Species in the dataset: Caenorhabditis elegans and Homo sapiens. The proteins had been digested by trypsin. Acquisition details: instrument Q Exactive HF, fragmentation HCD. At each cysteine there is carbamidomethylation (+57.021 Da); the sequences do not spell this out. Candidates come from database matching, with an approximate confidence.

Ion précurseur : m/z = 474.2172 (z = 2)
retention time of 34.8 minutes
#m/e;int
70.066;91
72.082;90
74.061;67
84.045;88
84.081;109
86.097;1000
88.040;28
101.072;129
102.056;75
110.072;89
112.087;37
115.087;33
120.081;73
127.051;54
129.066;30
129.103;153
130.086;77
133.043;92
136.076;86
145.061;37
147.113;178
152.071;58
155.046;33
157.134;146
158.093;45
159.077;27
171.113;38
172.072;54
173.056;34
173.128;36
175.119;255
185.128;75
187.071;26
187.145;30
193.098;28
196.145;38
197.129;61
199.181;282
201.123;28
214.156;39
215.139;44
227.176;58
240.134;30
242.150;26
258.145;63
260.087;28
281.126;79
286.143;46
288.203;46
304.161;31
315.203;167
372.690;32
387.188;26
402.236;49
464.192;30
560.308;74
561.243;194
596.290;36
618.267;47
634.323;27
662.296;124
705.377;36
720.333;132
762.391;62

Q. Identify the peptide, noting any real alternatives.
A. DGITPCQ[Deamidated]R (0.99)

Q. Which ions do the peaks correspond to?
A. y1 at 175.119, y2 at 304.161, y3 at 464.192, y4 at 561.243, y4++ at 281.126, y5 at 662.296, b2 at 173.056, b3 at 286.143, b4 at 387.188, y1-NH3 at 158.093, b2-H2O at 155.046, a1 at 88.040, a2 at 145.061, a3 at 258.145, P immonium at 70.066, T immonium at 74.061, L/I immonium at 86.097, R-NH3 immonium at 112.087, C(cam) immonium at 133.043

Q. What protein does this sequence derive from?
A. Transthyretin-like protein 2 (ttr-2, P34500, Caenorhabditis elegans), residues 100 to 107; the same sequence is also encoded elsewhere (other genes: 1).

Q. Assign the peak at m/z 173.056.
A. What appears at m/z 173.056 is b2, namely the first 2 residues (DG), charge 1+.

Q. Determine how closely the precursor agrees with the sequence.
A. Theoretical m/z = 474.2162, thus error = +2.1 ppm.